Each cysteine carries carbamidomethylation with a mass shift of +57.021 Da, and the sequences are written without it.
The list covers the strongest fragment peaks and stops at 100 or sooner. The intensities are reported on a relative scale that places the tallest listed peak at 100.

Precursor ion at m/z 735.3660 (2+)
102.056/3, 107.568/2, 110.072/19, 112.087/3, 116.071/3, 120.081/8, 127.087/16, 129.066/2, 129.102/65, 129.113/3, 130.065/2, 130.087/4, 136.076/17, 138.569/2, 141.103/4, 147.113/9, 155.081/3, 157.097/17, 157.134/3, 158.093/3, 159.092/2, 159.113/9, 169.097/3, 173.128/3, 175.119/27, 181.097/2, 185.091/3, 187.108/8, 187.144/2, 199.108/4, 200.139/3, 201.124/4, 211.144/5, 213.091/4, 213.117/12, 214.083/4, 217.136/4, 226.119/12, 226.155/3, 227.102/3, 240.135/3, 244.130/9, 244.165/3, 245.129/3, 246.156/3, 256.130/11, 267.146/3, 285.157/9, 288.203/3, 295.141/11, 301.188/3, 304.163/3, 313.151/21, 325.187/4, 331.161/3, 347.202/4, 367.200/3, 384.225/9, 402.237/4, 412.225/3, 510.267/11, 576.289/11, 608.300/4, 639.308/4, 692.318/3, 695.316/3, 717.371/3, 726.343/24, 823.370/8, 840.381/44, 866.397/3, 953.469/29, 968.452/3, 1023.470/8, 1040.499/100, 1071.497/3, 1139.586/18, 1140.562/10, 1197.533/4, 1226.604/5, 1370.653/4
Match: VGSSVSLNSEYTAR, near certain, 99%
Matched intensity: 62%
Protein match: Uncharacterized protein (DPMN_011907, A0A9D4N2H6)
Residues: 132-145
Labelled peaks: 175.12: y1, 246.16: y2, 347.20: y3, 510.27: y4, 639.31: y5, 726.34: y6, 840.38: y7, 953.47: y8, 1040.50: y9, 1226.60: y11, 1370.65: y13, 157.10: b2, 244.13: b3, 331.16: b4, 158.09: y1-NH3, 1023.47: y9-NH3, 226.12: b3-H2O, 313.15: b4-H2O, 412.23: b5-H2O, 129.10: a2, 159.11: internal-SV-CO, 169.10: internal-SV-H2O, 173.13: internal-SL-CO, 187.11: internal-SV, 201.12: internal-SL, 102.06: immonium E, 112.09: immonium R-NH3, 129.11: immonium R, 136.08: immonium Y

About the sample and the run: Taxonomy: Dreissena polymorpha. The protein sample was treated with trypsin for digestion. The spectra were recorded on Q Exactive.